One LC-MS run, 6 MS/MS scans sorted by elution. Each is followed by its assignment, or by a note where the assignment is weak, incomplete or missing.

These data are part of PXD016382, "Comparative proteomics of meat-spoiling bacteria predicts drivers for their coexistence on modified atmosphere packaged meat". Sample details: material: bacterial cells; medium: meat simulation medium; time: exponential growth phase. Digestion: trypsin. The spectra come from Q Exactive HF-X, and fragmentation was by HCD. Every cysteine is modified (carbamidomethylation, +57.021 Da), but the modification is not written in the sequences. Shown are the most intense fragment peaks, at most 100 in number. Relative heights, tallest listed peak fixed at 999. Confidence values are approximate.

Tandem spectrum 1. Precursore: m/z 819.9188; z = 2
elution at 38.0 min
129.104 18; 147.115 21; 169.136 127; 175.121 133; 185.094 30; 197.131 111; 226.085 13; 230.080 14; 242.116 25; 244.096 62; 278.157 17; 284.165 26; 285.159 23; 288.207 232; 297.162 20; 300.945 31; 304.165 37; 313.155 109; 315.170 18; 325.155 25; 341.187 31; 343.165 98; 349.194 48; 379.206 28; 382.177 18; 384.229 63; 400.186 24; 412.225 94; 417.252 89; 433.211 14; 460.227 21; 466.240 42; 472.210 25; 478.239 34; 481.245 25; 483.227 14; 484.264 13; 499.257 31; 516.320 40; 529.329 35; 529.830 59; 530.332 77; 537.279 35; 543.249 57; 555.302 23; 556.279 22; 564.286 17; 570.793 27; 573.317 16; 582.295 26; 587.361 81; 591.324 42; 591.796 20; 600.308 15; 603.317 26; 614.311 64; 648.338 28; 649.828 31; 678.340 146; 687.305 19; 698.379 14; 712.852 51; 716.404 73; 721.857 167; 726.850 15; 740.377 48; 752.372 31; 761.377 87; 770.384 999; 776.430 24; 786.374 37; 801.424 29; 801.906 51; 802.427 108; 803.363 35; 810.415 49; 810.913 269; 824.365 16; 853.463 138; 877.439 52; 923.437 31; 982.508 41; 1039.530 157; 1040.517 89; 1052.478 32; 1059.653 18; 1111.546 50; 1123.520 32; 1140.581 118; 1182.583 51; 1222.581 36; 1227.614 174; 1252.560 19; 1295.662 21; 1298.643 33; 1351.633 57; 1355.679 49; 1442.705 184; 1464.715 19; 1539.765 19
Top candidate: VPSGASTGEHEAVELR
Conf.: firm
Runners-up: none
Peak labels: {"a2": 169.14, "y1": 175.12, "internal-PS": 185.09, "b2": 197.13, "internal-PSG": 242.12, "b3": 284.17, "y2": 288.21, "internal-PSGA": 313.16, "b4": 341.19, "a5": 384.23, "internal-PSGAS": 400.19, "b5": 412.23, "y3": 417.25, "b6-H2O": 481.25, "b6": 499.26, "y4": 516.32, "y10²⁺": 570.79, "b7-H2O": 582.30, "y5": 587.36, "b7": 600.31, "y11²⁺": 614.31, "y12²⁺": 649.83, "y13²⁺": 678.34, "y14-H2O²⁺": 712.85, "y6": 716.40, "y14²⁺": 721.86, "y15-H2O²⁺": 761.38, "y15²⁺": 770.38, "b9": 786.37, "precursor-H2O²⁺": 810.91, "y7": 853.46, "b10": 923.44, "y8": 982.51, "y9": 1039.53, "b11": 1052.48, "b12": 1123.52, "y10": 1140.58, "b13": 1222.58, "y11": 1227.61, "y12": 1298.64, "b14": 1351.63, "y13": 1355.68, "y14": 1442.71, "b15": 1464.72, "y15": 1539.77}

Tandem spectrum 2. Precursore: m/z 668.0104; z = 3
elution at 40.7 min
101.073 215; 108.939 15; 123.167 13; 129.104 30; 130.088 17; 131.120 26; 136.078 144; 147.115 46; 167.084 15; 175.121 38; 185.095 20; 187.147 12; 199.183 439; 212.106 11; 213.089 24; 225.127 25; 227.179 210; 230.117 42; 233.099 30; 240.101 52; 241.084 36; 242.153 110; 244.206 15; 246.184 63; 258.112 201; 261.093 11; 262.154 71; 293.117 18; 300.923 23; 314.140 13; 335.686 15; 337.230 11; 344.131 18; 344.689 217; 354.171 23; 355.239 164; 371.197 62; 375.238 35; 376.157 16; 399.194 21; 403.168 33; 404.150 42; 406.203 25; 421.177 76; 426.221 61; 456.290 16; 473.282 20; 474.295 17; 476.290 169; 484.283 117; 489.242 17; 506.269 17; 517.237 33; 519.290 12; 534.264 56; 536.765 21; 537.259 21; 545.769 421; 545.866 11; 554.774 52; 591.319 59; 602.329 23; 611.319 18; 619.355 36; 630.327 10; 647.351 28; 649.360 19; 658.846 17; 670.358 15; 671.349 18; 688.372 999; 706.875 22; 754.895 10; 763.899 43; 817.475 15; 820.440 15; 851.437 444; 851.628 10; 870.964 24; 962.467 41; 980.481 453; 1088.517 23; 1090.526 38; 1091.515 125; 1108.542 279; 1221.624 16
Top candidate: EMTLNDGHTFVRPDQIK at M+1
Conf.: good
Runners-up: none
Peak labels: {"Q immonium": 101.07, "y1-H2O": 129.10, "y1-NH3": 130.09, "y1": 147.12, "a2": 233.10, "b2": 261.09, "b3-H2O": 344.13, "y11²⁺": 649.36, "y12²⁺": 706.88, "y13-H2O²⁺": 754.90, "y13²⁺": 763.90, "y14²⁺": 820.44, "y15²⁺": 870.96}

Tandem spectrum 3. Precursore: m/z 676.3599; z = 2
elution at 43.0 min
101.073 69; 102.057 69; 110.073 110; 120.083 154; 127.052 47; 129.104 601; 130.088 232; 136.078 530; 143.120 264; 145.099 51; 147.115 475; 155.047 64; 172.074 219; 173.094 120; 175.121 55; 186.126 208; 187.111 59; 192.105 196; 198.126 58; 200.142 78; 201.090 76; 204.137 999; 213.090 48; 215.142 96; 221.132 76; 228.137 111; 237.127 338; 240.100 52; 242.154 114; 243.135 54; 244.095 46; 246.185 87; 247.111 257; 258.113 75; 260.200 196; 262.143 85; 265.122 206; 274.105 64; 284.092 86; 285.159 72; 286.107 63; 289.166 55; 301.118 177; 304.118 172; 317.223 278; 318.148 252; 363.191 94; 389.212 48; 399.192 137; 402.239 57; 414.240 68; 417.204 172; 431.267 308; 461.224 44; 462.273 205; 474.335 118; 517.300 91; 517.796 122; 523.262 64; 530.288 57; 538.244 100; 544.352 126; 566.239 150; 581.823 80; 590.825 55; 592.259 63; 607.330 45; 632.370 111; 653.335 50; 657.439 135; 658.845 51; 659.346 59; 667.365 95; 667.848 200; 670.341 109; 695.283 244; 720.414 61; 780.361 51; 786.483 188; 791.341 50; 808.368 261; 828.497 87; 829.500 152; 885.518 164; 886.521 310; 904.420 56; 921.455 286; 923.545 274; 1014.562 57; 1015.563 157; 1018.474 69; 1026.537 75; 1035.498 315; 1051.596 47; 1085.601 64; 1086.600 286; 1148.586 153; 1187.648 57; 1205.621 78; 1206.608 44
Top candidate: GNEQHELINIGK
Conf.: firm
Runners-up: none
Peak labels: {"Q immonium": 101.07, "E immonium": 102.06, "H immonium": 110.07, "y1-H2O": 129.10, "y1-NH3": 130.09, "y1": 147.12, "b2-NH3": 155.05, "b2": 172.07, "y2-H2O": 186.13, "y2-NH3": 187.11, "internal-IN-CO": 200.14, "y2": 204.14, "internal-EL-CO": 215.14, "internal-IN": 228.14, "internal-EQ-H2O": 240.10, "internal-EL": 243.14, "internal-NE": 244.10, "internal-EQ": 258.11, "b3-NH3": 284.09, "internal-NIG": 285.16, "b3": 301.12, "y3": 317.22, "y4-NH3": 414.24, "y4": 431.27, "y8²⁺": 462.27, "y9-H2O²⁺": 517.30, "y9-NH3²⁺": 517.80, "a5": 538.24, "y5": 544.35, "b5": 566.24, "y10-H2O²⁺": 581.82, "y10²⁺": 590.83, "y6": 657.44, "precursor-NH3²⁺": 667.85, "b6": 695.28, "y7": 786.48, "b7-NH3": 791.34, "b7": 808.37, "b8-NH3": 904.42, "b8": 921.46, "y8": 923.55, "b9-NH3": 1018.47, "b9": 1035.50, "y9": 1051.60, "b10": 1148.59}

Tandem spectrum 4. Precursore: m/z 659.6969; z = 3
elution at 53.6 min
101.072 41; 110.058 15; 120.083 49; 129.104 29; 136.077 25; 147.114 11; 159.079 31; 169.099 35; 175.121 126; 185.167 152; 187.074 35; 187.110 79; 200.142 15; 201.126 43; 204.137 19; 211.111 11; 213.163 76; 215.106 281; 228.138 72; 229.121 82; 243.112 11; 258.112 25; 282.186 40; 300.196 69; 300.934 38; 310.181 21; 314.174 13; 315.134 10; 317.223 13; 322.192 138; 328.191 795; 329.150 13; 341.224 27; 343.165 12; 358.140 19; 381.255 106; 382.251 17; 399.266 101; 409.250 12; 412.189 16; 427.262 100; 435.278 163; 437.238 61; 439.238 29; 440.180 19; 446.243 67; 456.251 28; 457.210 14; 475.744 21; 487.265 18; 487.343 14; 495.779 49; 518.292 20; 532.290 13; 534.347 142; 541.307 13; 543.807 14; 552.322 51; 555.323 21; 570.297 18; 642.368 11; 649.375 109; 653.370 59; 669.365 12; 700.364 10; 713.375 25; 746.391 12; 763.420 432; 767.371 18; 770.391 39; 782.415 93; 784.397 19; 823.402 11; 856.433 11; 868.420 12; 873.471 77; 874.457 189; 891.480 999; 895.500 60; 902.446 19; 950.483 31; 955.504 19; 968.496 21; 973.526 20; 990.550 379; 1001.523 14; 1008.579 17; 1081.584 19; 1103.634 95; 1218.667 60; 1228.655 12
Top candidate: ERAIAGDGPTLIETLTYR at M+1
Conf.: firm
Runners-up: none
Peak labels: {"Y immonium": 136.08, "y1": 175.12, "y3": 439.24, "b10-H2O²⁺": 475.74, "b11-H2O²⁺": 532.29, "y4": 552.32, "y9²⁺": 555.32, "y5": 653.37, "b7": 713.38, "b8": 770.39, "y6": 782.42, "y7": 895.50, "b10-H2O": 950.48, "b10": 968.50, "y8": 1008.58, "b11": 1081.58}

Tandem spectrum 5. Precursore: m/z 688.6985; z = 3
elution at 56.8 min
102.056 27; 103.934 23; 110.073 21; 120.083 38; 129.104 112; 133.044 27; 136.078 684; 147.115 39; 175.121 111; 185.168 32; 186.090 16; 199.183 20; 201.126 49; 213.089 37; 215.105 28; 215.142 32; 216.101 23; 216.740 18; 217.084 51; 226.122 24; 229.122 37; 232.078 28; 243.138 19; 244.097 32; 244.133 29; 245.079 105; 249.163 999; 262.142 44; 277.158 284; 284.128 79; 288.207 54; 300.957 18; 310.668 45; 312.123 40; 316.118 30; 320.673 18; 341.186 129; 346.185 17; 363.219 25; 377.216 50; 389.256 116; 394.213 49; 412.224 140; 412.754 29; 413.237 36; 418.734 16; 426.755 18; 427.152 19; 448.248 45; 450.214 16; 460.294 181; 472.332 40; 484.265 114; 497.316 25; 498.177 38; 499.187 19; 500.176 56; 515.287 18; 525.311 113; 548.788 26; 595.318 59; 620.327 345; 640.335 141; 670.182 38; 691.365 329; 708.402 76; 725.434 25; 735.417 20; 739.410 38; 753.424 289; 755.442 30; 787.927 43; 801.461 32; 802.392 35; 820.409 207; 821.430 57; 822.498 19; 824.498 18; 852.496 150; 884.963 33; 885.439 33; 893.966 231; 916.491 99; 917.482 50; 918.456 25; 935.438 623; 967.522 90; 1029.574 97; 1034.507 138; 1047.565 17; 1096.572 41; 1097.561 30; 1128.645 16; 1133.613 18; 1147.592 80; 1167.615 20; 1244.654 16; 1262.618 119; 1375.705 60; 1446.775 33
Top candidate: YLPDKAIDLVDEACATIR at M+1
Conf.: firm
Runners-up: none
Peak labels: {"E immonium": 102.06, "C(cam) immonium": 133.04, "Y immonium": 136.08, "y1": 175.12, "internal-ID-CO": 201.13, "internal-PD": 213.09, "internal-VD": 215.11, "internal-TI": 215.14, "internal-DE-CO": 217.08, "internal-ID": 229.12, "internal-AC": 232.08, "internal-DK": 244.13, "internal-DE": 245.08, "a2": 249.16, "b2": 277.16, "y2": 288.21, "y5²⁺": 310.67, "internal-DEA": 316.12, "internal-PDK": 341.19, "y6²⁺": 346.19, "y3": 389.26, "internal-PDKA": 412.22, "y4": 460.29, "b9²⁺": 515.29, "internal-PDKAI": 525.31, "y5": 620.33, "internal-PDKAID": 640.34, "y6": 691.37, "y14²⁺": 787.93, "b7": 801.46, "b14²⁺": 802.39, "y7": 820.41, "y16-H2O²⁺": 884.96, "y16²⁺": 893.97, "b8": 916.49, "y8": 935.44, "b9": 1029.57, "y9": 1034.51, "b10": 1128.65, "y10": 1147.59, "y11": 1262.62, "y12": 1375.71}

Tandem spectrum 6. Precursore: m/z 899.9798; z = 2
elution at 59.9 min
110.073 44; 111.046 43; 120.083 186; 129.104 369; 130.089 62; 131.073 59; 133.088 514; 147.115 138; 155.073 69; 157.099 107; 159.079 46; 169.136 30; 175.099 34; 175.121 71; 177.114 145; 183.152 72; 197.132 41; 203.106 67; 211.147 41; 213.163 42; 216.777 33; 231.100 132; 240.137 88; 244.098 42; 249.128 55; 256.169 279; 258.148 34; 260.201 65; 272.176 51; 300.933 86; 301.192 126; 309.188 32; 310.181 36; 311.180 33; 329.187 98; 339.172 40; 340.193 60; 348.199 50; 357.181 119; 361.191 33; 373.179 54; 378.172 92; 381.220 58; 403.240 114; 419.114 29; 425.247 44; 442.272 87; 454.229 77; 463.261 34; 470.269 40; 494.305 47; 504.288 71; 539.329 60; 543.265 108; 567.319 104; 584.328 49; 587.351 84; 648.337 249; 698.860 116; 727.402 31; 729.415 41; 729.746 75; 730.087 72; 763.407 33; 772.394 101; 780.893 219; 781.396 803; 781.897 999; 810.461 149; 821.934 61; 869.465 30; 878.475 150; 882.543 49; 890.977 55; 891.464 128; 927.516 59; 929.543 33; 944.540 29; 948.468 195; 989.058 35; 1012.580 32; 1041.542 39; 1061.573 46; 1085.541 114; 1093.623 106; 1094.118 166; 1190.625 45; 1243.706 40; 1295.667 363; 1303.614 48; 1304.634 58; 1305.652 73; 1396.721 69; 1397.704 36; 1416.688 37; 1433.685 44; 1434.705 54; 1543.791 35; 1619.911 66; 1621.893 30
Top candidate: [+43.0058]-LVFTPLHGTGQMLGER
Conf.: tentative
Runners-up: none
Peak labels: {"H immonium": 110.07, "F immonium": 120.08, "a1": 129.10, "b1": 157.10, "y1": 175.12, "b2": 256.17, "y3": 361.19, "b3": 403.24, "b4": 504.29, "y10²⁺": 543.27, "y12²⁺": 648.34, "y13²⁺": 698.86, "y14²⁺": 772.39, "y15²⁺": 821.93, "precursor-H2O²⁺": 890.98, "precursor-NH3²⁺": 891.46, "y9": 948.47, "y10": 1085.54, "y12": 1295.67, "y13": 1396.72, "y14": 1543.79}